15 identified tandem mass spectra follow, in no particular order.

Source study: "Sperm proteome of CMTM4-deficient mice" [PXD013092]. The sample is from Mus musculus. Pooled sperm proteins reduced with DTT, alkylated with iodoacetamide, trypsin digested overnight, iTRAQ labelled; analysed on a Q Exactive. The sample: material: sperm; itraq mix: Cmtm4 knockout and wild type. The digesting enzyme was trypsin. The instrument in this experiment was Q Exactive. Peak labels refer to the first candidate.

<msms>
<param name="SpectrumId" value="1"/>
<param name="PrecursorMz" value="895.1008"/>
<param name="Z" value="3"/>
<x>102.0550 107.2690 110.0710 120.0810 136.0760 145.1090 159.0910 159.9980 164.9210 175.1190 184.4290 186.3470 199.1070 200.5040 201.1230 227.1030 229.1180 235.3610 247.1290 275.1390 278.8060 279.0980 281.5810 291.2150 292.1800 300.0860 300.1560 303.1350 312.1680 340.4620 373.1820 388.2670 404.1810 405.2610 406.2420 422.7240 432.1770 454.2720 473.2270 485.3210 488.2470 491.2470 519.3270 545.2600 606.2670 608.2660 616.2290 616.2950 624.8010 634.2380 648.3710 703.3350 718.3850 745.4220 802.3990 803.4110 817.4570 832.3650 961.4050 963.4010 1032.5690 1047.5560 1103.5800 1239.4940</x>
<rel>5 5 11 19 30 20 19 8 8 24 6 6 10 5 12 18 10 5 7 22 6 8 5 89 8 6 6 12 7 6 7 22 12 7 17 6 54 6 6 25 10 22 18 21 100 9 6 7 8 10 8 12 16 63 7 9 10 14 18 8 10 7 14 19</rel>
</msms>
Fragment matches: 291.22 (y(1) +K[+144.1021]), 406.24 (y(2) +D), 519.33 (y(3) +I), 648.37 (y(4) +E), 745.42 (y(5) +P), 1032.57 (y(8) +SSL), 606.27 (b(5)), 832.37 (b(7) +PE), 961.41 (b(8) +E), 1239.49 (b(10) +YD), 473.23 (b(4)-18), 199.11 (internal PE-28), 201.12 (internal LS), 227.10 (internal PE), 229.12 (internal DL), 279.10 (internal YD), 300.16 (internal DLA), 634.24 (internal PEEYD), 102.06 (imm. E), 136.08 (imm. Y), 145.11 (cleaved tag)
Call: [+144.1021]-GMSADPEEYDLADLSSLPEIDK[+144.1021] (99%)
Calculated monoisotopic mass: 2682.2826 Da
Matched intensity: 49%
Protein: NADPH--cytochrome P450 reductase (Por, P37040)
Location: 109-130

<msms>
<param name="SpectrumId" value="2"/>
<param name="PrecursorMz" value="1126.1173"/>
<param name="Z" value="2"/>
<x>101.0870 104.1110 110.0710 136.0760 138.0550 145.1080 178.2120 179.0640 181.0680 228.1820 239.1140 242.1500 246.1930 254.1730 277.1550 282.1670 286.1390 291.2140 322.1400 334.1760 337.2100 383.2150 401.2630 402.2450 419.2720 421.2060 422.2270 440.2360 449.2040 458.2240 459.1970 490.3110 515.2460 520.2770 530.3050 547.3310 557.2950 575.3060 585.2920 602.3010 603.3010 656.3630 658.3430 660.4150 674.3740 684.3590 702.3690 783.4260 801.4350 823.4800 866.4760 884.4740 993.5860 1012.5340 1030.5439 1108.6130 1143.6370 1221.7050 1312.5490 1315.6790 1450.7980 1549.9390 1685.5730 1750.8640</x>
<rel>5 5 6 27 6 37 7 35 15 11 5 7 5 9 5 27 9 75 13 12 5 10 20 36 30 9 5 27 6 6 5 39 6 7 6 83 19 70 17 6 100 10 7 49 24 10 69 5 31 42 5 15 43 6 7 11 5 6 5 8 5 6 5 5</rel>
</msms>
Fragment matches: 291.21 (y(1) +K[+144.1021]), 419.27 (y(2) +Q), 490.31 (y(3) +A), 547.33 (y(4) +G), 660.42 (y(5) +L), 823.48 (y(6) +Y), 993.59 (y(8) +GL), 1108.61 (y(9) +D), 1221.71 (y(10) +L), 1450.80 (y(12) +TQ), 282.17 (b(1) +[+144.1021]-H), 383.22 (b(2) +T), 440.24 (b(3) +G), 603.30 (b(4) +Y), 702.37 (b(5) +V), 801.44 (b(6) +V), 1030.54 (b(8) +TQ), 1143.64 (b(9) +L), 1315.68 (b(11) +DG), 658.34 (b(11)^2), 401.26 (y(2)-18), 402.25 (y(2)-17), 530.31 (y(4)-17), 422.23 (b(3)-18), 585.29 (b(4)-18), 684.36 (b(5)-18), 783.43 (b(6)-18), 884.47 (b(7)-18), 1012.53 (b(8)-18), 254.17 (a(1)), 575.31 (a(4)), 674.37 (a(5)), 242.15 (internal QL), 277.16 (internal LY), 286.14 (internal LDG), 322.14 (internal TGY), 334.18 (internal GLY), 421.21 (internal TGYV), 449.20 (internal DGLY), 458.22 (internal TQLD), 110.07 (imm. H), 136.08 (imm. Y), 145.11 (cleaved tag)
Call: [+144.1021]-HTGYVVTQLDGLYLGAQK[+144.1021] (99%)
Calculated monoisotopic mass: 2250.2252 Da
Matched intensity: 85%
Protein: Phospholipase B-like 1 (Plbd1, Q8VCI0)
Location: 162-179

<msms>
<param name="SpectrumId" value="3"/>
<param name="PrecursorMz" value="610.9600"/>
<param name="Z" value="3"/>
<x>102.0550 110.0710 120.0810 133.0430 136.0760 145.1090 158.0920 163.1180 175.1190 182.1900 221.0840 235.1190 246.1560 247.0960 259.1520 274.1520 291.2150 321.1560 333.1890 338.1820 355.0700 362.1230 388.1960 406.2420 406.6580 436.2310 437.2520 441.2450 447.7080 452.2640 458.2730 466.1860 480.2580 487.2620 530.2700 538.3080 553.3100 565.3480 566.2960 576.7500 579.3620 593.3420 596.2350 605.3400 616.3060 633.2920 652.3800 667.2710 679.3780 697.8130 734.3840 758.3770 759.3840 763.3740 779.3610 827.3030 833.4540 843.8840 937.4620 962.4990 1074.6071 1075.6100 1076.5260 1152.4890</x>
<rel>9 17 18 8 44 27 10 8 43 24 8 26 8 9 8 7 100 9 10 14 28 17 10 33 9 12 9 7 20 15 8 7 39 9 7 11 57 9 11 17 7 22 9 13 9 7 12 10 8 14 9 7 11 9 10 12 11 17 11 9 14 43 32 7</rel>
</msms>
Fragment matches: 175.12 (y(1) +R), 338.18 (y(2) +Y), 437.25 (y(3) +V), 566.30 (y(4) +E), 679.38 (y(5) +I), 937.46 (y(7) +EE), 779.36 (y(12)^2), 274.15 (b(1) +[+144.1021]-E), 447.71 (b(6)^2), 1152.49 (b(8) +EE), 576.75 (b(8)^2), 633.29 (b(9)^2 +I), 697.81 (b(10)^2 +E), 158.09 (y(1)-17), 321.16 (y(2)-17), 246.16 (a(1)), 102.06 (imm. E), 136.08 (imm. Y), 145.11 (cleaved tag)
Call: [+144.1021]-EEGRYDEEIEVYR (99%)
Calculated monoisotopic mass: 1829.8554 Da
Matched intensity: 27%
Protein: Transmembrane protein 201 (Tmem201, A2A8U2)
Location: 142-154

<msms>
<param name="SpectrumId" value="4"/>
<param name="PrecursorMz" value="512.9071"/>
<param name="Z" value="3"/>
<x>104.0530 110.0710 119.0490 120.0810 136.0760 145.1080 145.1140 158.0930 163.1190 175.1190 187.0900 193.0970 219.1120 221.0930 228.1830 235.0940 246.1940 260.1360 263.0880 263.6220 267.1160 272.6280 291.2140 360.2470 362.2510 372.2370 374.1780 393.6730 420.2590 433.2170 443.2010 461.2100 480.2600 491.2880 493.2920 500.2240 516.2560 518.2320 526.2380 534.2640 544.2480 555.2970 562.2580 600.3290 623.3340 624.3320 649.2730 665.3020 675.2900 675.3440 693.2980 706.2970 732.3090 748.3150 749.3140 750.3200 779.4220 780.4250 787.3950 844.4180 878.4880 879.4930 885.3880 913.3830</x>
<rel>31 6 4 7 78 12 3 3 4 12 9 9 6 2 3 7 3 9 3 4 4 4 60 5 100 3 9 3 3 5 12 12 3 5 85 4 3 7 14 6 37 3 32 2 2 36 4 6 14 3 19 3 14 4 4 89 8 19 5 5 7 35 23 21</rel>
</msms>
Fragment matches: 291.21 (y(1) +K[+144.1021]), 362.25 (y(2) +A), 493.29 (y(3) +M), 624.33 (y(4) +M), 787.40 (y(5) +Y), 844.42 (y(6) +G), 260.14 (b(1) +[+144.1021]-D), 374.18 (b(2) +N), 461.21 (b(3) +S), 562.26 (b(4) +T), 693.30 (b(5) +M), 750.32 (b(6) +G), 913.38 (b(7) +Y), 443.20 (b(3)-18), 544.25 (b(4)-18), 675.29 (b(5)-18), 732.31 (b(6)-18), 433.22 (a(3)), 534.26 (a(4)), 665.30 (a(5)), 885.39 (a(7)), 193.10 (internal GY-28), 221.09 (internal GY), 235.09 (internal MM-28), 263.09 (internal MM), 104.05 (imm. M), 136.08 (imm. Y), 145.11 (cleaved tag)
Call: [+144.1021]-DNSTMGYMMAK[+144.1021] (99%)
Calculated monoisotopic mass: 1535.7026 Da
Matched intensity: 77%
Protein: Heat shock protein HSP 90-beta (Hsp90ab1, P11499)
Location: 613-623

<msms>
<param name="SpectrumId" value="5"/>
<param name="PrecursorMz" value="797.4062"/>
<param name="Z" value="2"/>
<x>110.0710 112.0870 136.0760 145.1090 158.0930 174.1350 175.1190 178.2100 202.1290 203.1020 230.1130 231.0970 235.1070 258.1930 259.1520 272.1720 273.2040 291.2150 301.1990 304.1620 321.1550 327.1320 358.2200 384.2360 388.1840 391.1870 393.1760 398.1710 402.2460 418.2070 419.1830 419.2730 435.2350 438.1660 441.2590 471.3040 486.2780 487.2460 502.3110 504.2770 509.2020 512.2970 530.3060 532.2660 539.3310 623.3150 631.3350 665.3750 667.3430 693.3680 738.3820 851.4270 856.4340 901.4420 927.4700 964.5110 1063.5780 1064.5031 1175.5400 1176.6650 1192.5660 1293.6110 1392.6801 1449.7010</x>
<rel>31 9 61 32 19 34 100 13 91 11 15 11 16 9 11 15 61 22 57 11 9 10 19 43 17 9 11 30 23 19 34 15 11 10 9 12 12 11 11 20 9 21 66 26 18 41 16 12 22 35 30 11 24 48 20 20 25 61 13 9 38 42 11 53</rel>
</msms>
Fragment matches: 175.12 (y(1) +R), 304.16 (y(2) +E), 504.28 (y(4) +VT), 667.34 (y(5) +Y), 738.38 (y(6) +A), 901.44 (y(7) +Y), 1064.50 (y(8) +Y), 1192.57 (y(9) +Q), 1293.61 (y(10) +T), 1392.68 (y(11) +V), 202.13 (b(1) +[+144.1021]-G), 301.20 (b(2) +V), 402.25 (b(3) +T), 530.31 (b(4) +Q), 693.37 (b(5) +Y), 856.43 (b(6) +Y), 927.47 (b(7) +A), 158.09 (y(1)-17), 388.18 (y(3)-17), 487.25 (y(4)-17), 1175.54 (y(9)-17), 384.24 (b(3)-18), 512.30 (b(4)-18), 174.14 (a(1)), 273.20 (a(2)), 502.31 (a(4)), 665.38 (a(5)), 203.10 (internal TE-28), 230.11 (internal TQ), 231.10 (internal TE), 235.11 (internal YA), 327.13 (internal YY), 393.18 (internal TQY), 398.17 (internal YYA), 112.09 (imm. R-17), 136.08 (imm. Y), 145.11 (cleaved tag)
Call: [+144.1021]-GVTQYYAYVTER (99%)
Calculated monoisotopic mass: 1592.7957 Da
Matched intensity: 70%
Protein: Probable ATP-dependent RNA helicase DDX6 (Ddx6, P54823)
Location: 308-319

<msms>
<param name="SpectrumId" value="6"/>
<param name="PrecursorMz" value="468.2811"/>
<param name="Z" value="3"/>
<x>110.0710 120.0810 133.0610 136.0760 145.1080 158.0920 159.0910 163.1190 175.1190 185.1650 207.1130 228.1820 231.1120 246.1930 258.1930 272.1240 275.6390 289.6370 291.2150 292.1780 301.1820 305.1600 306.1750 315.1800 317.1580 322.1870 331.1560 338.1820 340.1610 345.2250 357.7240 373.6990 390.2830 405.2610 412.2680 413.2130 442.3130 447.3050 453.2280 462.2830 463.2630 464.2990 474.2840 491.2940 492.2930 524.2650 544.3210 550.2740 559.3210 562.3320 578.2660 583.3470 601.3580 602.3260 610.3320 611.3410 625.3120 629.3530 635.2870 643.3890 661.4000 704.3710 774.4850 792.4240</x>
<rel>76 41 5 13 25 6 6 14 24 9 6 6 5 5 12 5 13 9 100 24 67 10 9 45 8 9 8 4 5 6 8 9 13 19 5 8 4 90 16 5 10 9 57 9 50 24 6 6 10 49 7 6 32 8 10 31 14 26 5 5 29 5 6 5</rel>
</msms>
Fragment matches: 291.22 (y(1) +K[+144.1021]), 390.28 (y(2) +V), 447.31 (y(3) +G), 562.33 (y(4) +D), 661.40 (y(5) +V), 774.49 (y(6) +L), 292.18 (b(1) +[+144.1021]-F), 405.26 (b(2) +L), 492.29 (b(3) +S), 629.35 (b(4) +H), 315.18 (b(4)^2), 544.32 (y(4)-18), 643.39 (y(5)-18), 474.28 (b(3)-18), 611.34 (b(4)-18), 306.18 (b(4)-18^2), 464.30 (a(3)), 601.36 (a(4)), 462.28 (precursor-18^3), 272.12 (internal VDG), 338.18 (internal LSH), 110.07 (imm. H), 120.08 (imm. F), 145.11 (cleaved tag)
Call: [+144.1021]-FLSHLVDGVK[+144.1021] (99%)
Calculated monoisotopic mass: 1401.8224 Da
Matched intensity: 65%
Protein: Exportin-7 (Xpo7, Q9EPK7)
Location: 303-312

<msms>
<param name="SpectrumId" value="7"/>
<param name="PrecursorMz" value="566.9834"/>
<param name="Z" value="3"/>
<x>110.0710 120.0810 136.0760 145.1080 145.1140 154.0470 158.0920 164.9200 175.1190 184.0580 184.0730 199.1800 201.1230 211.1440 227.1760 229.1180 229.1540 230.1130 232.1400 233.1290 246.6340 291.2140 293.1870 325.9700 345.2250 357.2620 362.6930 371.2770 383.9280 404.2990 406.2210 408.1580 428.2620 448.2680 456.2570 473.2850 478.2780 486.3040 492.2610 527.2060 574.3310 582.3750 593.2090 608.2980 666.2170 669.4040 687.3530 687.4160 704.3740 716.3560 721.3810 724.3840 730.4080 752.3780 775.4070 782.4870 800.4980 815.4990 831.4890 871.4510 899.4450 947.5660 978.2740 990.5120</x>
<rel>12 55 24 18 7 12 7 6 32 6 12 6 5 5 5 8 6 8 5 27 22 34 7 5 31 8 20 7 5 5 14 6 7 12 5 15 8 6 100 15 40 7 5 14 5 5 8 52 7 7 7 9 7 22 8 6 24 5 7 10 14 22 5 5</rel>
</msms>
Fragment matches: 175.12 (y(1) +R), 473.29 (y(4) +QAV), 574.33 (y(5) +T), 687.42 (y(6) +L), 800.50 (y(7) +L), 947.57 (y(8) +F), 232.14 (b(1) +[+144.1021]-S), 345.23 (b(2) +L), 492.26 (b(3) +M[+15.9949]), 752.38 (b(5) +PY), 899.45 (b(6) +F), 158.09 (y(1)-17), 456.26 (y(4)-17), 669.40 (y(6)-18), 782.49 (y(7)-18), 428.26 (b(3)-64), 724.38 (a(5)), 871.45 (a(6)), 199.18 (internal LL-28), 227.18 (internal LL), 230.11 (internal TQ), 408.16 (internal M[+15.9949]PY), 120.08 (imm. F), 136.08 (imm. Y), 145.11 (cleaved tag)
Call: [+144.1021]-SLM[+15.9949]PYFLLTQAVR (99%)
Calculated monoisotopic mass: 1697.9296 Da
Matched intensity: 59%
Protein: 26S proteasome non-ATPase regulatory subunit 3 (Psmd3, P14685)
Location: 352-364

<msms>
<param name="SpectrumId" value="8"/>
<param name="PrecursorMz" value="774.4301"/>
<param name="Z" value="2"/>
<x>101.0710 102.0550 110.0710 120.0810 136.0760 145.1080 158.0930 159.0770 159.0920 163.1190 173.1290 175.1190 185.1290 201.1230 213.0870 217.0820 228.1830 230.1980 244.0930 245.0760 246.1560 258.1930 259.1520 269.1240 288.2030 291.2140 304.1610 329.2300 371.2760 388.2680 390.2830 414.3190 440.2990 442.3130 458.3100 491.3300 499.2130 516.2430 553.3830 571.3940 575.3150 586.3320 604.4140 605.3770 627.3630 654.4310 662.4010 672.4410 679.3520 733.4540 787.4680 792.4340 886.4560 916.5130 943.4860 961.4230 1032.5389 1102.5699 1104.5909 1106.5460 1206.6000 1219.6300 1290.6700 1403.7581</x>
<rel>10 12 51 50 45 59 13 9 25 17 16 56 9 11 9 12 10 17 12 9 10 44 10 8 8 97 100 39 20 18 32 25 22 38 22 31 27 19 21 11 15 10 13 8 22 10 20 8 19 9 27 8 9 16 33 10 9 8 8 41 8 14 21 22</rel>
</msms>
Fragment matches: 175.12 (y(1) +R), 304.16 (y(2) +E), 516.24 (y(4) +PD), 886.46 (y(8)), 943.49 (y(9) +G), 1106.55 (y(10) +Y), 1219.63 (y(11) +L), 1290.67 (y(12) +A), 258.19 (b(1) +[+144.1021]-L), 329.23 (b(2) +A), 442.31 (b(3) +L), 605.38 (b(4) +Y), 662.40 (b(5) +G), 158.09 (y(1)-17), 499.21 (y(4)-17), 230.20 (a(1)), 414.32 (a(3)), 102.06 (imm. E), 136.08 (imm. Y), 145.11 (cleaved tag)
Call: [+144.1021]-LALYGLGSIPDER (99%)
Calculated monoisotopic mass: 1546.8477 Da
Matched intensity: 45%
Protein: Double-strand break repair protein MRE11 (Mre11, Q61216)
Location: 176-188

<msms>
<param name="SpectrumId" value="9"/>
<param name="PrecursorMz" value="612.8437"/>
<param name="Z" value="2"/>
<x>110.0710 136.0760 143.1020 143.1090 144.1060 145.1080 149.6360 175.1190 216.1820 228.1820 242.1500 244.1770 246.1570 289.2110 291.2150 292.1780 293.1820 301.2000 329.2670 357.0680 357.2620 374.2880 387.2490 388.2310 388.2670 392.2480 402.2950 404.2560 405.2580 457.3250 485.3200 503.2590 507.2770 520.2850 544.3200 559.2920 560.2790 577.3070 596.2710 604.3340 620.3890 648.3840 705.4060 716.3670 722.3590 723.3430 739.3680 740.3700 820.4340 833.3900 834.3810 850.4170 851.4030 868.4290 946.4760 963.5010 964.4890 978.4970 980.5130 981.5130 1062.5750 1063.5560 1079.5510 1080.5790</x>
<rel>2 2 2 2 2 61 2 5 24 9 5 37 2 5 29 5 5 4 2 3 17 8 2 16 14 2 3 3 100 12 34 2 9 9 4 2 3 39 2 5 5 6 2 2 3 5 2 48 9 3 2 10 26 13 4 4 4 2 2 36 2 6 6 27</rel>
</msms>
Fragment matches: 291.22 (y(1) +K[+144.1021]), 405.26 (y(2) +N), 520.29 (y(3) +D), 577.31 (y(4) +G), 740.37 (y(5) +Y), 868.43 (y(6) +Q), 981.51 (y(7) +L), 244.18 (b(1) +[+144.1021]-V), 357.26 (b(2) +L), 485.32 (b(3) +Q), 648.38 (b(4) +Y), 705.41 (b(5) +G), 820.43 (b(6) +D), 387.25 (y(2)-18), 388.23 (y(2)-17), 503.26 (y(3)-17), 559.29 (y(4)-18), 560.28 (y(4)-17), 722.36 (y(5)-18), 723.34 (y(5)-17), 850.42 (y(6)-18), 851.40 (y(6)-17), 963.50 (y(7)-18), 964.49 (y(7)-17), 216.18 (a(1)), 329.27 (a(2)), 457.33 (a(3)), 620.39 (a(4)), 604.33 (precursor-17^2), 242.15 (internal LQ), 136.08 (imm. Y), 145.11 (cleaved tag)
Call: [+144.1021]-VLQYGDNK[+144.1021] (99%)
Calculated monoisotopic mass: 1223.6754 Da
Matched intensity: 79%
Protein: RIKEN cDNA 2810408A11 gene (2810408A11Rik, Q6NSU2)
Location: 220-227

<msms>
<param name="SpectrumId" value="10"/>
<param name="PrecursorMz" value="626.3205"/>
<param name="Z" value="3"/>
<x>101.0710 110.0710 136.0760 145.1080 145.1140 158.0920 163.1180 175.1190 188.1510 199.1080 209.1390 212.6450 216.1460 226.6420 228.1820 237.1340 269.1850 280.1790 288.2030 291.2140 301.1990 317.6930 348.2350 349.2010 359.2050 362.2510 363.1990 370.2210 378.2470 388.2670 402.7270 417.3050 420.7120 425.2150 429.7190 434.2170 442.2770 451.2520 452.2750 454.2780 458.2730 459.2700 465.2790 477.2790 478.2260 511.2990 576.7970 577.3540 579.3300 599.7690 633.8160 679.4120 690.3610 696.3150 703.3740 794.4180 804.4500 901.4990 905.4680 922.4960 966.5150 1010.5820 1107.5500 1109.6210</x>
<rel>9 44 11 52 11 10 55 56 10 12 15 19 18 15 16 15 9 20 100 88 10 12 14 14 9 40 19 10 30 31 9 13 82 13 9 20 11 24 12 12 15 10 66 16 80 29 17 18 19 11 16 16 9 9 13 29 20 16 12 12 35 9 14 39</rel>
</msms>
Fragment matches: 175.12 (y(1) +R), 442.28 (y(4) +GLP), 579.33 (y(5) +H), 804.45 (y(7) +PQ), 402.73 (y(7)^2), 901.50 (y(8) +P), 451.25 (y(8)^2), 216.15 (b(1) +[+144.1021]-A), 434.22 (b(3) +AM[+15.9949]), 158.09 (y(1)-17), 690.36 (y(6)-17), 370.22 (b(3)-64), 188.15 (a(1)), 101.07 (imm. Q), 110.07 (imm. H), 145.11 (cleaved tag)
Call: [+144.1021]-AAM[+15.9949]LGQEDPPQHGLPR (90%)
Calculated monoisotopic mass: 1875.9383 Da
Matched intensity: 22%
Protein: Fatty acid synthase (Fasn, P19096)
Location: 1160-1175

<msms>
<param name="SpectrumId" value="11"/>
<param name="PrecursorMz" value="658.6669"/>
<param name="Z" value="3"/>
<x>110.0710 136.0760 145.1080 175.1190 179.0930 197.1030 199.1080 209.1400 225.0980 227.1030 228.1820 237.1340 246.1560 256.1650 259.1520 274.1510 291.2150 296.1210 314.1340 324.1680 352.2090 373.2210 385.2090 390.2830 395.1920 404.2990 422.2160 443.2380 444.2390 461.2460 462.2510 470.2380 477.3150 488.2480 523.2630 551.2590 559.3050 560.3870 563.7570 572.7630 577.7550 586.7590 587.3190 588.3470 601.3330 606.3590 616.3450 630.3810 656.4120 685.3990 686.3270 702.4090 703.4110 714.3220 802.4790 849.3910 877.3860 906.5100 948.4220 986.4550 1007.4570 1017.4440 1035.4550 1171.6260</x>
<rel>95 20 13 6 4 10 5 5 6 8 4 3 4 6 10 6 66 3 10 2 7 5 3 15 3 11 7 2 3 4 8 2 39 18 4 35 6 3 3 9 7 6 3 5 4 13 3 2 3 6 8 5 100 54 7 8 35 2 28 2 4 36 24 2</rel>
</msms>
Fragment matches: 291.22 (y(1) +K[+144.1021]), 390.28 (y(2) +V), 477.32 (y(3) +S), 606.36 (y(4) +E), 703.41 (y(5) +P), 352.21 (y(5)^2), 802.48 (y(6) +V), 259.15 (b(1) +[+144.1021]-N), 422.22 (b(2) +Y), 551.26 (b(3) +E), 714.32 (b(4) +Y), 877.39 (b(5) +Y), 948.42 (b(6) +A), 1035.46 (b(7) +S), 586.76 (b(8)^2 +H), 588.35 (y(4)-18), 685.40 (y(5)-18), 1017.44 (b(7)-18), 577.76 (b(8)-18^2), 523.26 (a(3)), 686.33 (a(4)), 849.39 (a(5)), 1007.46 (a(7)), 197.10 (internal SH-28), 199.11 (internal PE-28), 209.14 (internal HV-28), 225.10 (internal SH), 227.10 (internal PE), 237.13 (internal HV), 314.13 (internal PES), 324.17 (internal SHV), 110.07 (imm. H), 136.08 (imm. Y), 145.11 (cleaved tag)
Call: [+144.1021]-NYEYYASHVPESVK[+144.1021] (99%)
Calculated monoisotopic mass: 1972.9774 Da
Matched intensity: 83%
Protein: 3'(2'),5'-bisphosphate nucleotidase 1 (Bpnt1, Q9Z0S1)
Location: 290-303

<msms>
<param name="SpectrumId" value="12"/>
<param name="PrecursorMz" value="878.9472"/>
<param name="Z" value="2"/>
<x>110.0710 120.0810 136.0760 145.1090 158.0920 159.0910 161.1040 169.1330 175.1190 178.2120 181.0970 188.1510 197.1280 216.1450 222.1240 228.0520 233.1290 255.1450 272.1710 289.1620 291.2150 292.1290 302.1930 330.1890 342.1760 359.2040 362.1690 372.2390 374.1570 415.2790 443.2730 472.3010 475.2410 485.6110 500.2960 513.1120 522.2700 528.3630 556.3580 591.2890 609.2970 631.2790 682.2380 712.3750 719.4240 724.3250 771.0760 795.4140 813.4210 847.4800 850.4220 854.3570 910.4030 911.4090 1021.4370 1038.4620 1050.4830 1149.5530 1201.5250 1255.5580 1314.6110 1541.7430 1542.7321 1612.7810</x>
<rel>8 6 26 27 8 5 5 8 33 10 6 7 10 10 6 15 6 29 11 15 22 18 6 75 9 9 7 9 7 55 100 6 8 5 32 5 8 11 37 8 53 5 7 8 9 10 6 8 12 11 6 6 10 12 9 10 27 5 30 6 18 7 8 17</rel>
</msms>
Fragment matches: 175.12 (y(1) +R), 272.17 (y(2) +P), 359.20 (y(3) +S), 522.27 (y(4) +Y), 609.30 (y(5) +S), 724.33 (y(6) +D), 910.40 (y(7) +W), 1038.46 (y(8) +Q), 1201.53 (y(9) +Y), 1314.61 (y(10) +I), 1541.74 (y(13) +GGL), 216.15 (b(1) +[+144.1021]-A), 330.19 (b(3) +GG), 443.27 (b(4) +L), 556.36 (b(5) +I), 719.42 (b(6) +Y), 847.48 (b(7) +Q), 158.09 (y(1)-17), 255.15 (y(2)-17), 342.18 (y(3)-17), 591.29 (y(5)-18), 1021.44 (y(8)-17), 188.15 (a(1)), 302.19 (a(3)), 415.28 (a(4)), 528.36 (a(5)), 292.13 (internal YQ), 136.08 (imm. Y), 159.09 (imm. W), 145.11 (cleaved tag)
Call: [+144.1021]-AGGLIYQWDSYSPR (90%)
Calculated monoisotopic mass: 1755.8702 Da
Matched intensity: 67%
Protein: Trafficking protein particle complex subunit 4 (Trappc4, Q9ES56)
Location: 12-25

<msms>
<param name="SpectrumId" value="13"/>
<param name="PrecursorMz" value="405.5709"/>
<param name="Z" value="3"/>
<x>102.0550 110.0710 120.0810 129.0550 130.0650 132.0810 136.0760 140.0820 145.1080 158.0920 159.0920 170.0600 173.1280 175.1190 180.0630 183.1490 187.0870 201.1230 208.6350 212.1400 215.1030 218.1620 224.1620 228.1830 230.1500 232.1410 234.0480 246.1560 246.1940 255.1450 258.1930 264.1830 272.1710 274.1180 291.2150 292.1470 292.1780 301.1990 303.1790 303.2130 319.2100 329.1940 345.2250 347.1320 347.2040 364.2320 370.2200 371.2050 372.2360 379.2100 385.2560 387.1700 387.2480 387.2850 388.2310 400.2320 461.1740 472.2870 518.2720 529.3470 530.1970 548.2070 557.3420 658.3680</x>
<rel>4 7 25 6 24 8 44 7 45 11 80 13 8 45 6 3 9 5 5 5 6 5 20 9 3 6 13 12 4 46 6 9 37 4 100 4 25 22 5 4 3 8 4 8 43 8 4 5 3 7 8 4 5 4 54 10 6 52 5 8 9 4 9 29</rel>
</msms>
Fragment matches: 175.12 (y(1) +R), 272.17 (y(2) +P), 385.26 (y(3) +I), 472.29 (y(4) +S), 658.37 (y(5) +W), 246.16 (b(1) +[+144.1021]-T), 347.20 (b(2) +T), 557.34 (b(4) +PI), 158.09 (y(1)-17), 255.15 (y(2)-17), 329.19 (b(2)-18), 218.16 (a(1)), 319.21 (a(2)), 529.35 (a(4)), 159.09 (imm. W), 145.11 (cleaved tag)
Call: [+144.1021]-TTPIWSIPR (99%)
Calculated monoisotopic mass: 1213.6941 Da
Matched intensity: 44%
Protein: Sperm microtubule associated protein 2 (Spmap2, Q9JMB1)
Location: 205-213

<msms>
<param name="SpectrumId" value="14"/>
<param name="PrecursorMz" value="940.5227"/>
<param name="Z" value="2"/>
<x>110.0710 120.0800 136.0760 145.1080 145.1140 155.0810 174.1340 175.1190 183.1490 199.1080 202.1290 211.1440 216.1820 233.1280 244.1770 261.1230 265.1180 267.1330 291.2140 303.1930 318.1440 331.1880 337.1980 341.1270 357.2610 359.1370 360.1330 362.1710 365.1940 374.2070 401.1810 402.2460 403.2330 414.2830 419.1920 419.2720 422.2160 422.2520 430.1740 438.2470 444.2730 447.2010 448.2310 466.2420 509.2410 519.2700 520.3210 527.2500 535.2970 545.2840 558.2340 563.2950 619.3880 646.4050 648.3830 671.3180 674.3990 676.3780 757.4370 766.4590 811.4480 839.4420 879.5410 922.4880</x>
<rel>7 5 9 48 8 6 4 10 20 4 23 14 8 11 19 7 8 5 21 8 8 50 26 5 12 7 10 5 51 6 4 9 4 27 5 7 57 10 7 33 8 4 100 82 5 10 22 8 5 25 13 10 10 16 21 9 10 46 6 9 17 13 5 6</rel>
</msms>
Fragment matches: 291.21 (y(1) +K[+144.1021]), 419.27 (y(2) +Q), 520.32 (y(3) +T), 619.39 (y(4) +V), 766.46 (y(5) +F), 879.54 (y(6) +L), 331.19 (b(1) +[+144.1021]-W), 444.27 (b(2) +I), 402.25 (y(2)-17), 303.19 (a(1)), 120.08 (imm. F), 145.11 (cleaved tag)
Call: [+144.1021]-WIPTC[+57.0215]AQLFVTQK[+144.1021] (90%)
Calculated monoisotopic mass: 1879.0270 Da
Matched intensity: 19%
Protein: Dynein axonemal heavy chain 3 (Dnah3, Q8BW94)
Location: 376-388

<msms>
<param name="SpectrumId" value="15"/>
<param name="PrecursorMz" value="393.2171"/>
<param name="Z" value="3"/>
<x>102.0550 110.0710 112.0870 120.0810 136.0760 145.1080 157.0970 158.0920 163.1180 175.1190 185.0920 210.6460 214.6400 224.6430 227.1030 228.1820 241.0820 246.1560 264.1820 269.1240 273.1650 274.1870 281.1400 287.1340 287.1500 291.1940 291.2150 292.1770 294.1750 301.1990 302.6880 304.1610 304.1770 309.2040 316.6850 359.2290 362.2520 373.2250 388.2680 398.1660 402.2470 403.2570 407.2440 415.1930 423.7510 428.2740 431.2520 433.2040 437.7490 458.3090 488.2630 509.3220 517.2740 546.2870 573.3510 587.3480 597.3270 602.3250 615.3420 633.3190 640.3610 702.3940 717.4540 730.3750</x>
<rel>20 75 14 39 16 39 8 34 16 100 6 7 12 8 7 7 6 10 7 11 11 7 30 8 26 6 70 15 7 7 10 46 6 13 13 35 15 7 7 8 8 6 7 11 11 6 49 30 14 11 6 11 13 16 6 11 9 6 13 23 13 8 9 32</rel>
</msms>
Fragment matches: 175.12 (y(1) +R), 304.16 (y(2) +E), 433.20 (y(3) +E), 546.29 (y(4) +L), 633.32 (y(5) +S), 730.38 (y(6) +P), 292.18 (b(1) +[+144.1021]-F), 224.64 (b(2)^2 +R), 316.69 (b(4)^2 +PS), 373.23 (b(5)^2 +L), 437.75 (b(6)^2 +E), 158.09 (y(1)-17), 287.13 (y(2)-17), 415.19 (y(3)-18), 431.25 (b(2)-17), 615.34 (b(4)-17), 264.18 (a(1)), 157.10 (internal PS-28), 185.09 (internal PS), 102.06 (imm. E), 112.09 (imm. R-17), 120.08 (imm. F), 145.11 (cleaved tag)
Call: [+144.1021]-FRPSLEER (90%)
Calculated monoisotopic mass: 1176.6373 Da
Matched intensity: 49%